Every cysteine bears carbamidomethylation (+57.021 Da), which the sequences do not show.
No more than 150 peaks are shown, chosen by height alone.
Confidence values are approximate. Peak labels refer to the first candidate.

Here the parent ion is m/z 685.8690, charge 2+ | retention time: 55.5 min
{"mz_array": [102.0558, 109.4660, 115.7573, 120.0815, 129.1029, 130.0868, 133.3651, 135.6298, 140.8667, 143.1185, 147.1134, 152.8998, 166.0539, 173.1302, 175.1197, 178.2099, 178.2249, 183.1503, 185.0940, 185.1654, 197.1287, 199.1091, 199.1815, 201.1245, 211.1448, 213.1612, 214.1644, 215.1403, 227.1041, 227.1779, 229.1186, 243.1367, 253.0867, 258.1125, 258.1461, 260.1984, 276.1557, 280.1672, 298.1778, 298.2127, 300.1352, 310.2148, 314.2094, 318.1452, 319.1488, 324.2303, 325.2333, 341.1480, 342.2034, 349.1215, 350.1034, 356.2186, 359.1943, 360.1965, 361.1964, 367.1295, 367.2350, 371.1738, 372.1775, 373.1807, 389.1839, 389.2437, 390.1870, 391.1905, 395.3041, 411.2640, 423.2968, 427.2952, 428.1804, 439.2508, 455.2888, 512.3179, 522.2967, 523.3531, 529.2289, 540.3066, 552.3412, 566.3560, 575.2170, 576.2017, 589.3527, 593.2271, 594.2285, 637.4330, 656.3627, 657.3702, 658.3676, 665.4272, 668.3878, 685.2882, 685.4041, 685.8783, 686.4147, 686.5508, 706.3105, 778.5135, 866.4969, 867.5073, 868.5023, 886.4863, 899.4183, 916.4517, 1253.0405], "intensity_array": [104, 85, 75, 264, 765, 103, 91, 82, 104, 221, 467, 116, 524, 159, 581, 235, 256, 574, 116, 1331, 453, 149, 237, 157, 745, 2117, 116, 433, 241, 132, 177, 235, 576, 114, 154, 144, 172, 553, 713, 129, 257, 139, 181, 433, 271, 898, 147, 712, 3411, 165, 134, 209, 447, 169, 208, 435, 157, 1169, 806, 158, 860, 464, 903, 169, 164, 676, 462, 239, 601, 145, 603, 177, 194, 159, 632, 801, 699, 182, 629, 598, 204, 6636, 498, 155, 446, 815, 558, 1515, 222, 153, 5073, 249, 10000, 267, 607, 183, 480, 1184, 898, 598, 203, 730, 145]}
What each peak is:
| m/z | ion |
|---|---|
| 166.05 | y1 |
| 253.09 | y2 |
| 367.13 | y3 |
| 593.23 | y5 |
| 706.31 | y6 |
| 916.45 | y8 |
| 213.16 | b2 |
| 342.20 | b3 |
| 455.29 | b4 |
| 552.34 | b5 |
| 665.43 | b6 |
| 778.51 | b7 |
| 349.12 | y3-H2O |
| 350.10 | y3-NH3 |
| 529.23 | y5-CH4SO |
| 575.22 | y5-H2O |
| 576.20 | y5-NH3 |
| 899.42 | y8-NH3 |
| 185.17 | a2 |
| 314.21 | a3 |
| 427.30 | a4 |
| 637.43 | a6 |
| 685.88 | parent++ |
| 183.15 | int IP-CO |
| 199.11 | int PE-CO |
| 199.18 | int LL-CO |
| 211.14 | int IP |
| 215.14 | int LE-CO |
| 227.10 | int PE |
| 227.18 | int LL |
| 243.14 | int LE |
| 324.23 | int IPL |
| 341.15 | int PEN |
| 356.22 | int LEI |
| 428.18 | int PENS |
| 102.06 | imm(E) |
| 214.16 | b2 isotope |
| 325.23 | int IPL isotope |
| 594.23 | y5 isotope |
Candidate peptides:
* VLEIPLLPENSM(ox) (confidence 99%)
Mods: oxidation on M12
Calculated monoisotopic mass: 1369.7163 Da
Matched intensity: 44%
Cleavages seen: 9 of 11
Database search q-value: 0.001
Observed mass: 1369.723 Da

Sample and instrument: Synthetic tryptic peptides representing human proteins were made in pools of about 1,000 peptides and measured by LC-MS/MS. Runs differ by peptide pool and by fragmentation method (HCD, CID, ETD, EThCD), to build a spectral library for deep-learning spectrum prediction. Experimental condition: run type: standard; material: synthetic tryptic peptide pool. Acquisition: HCD on Orbitrap Fusion ETD. The peptides are synthetic standards.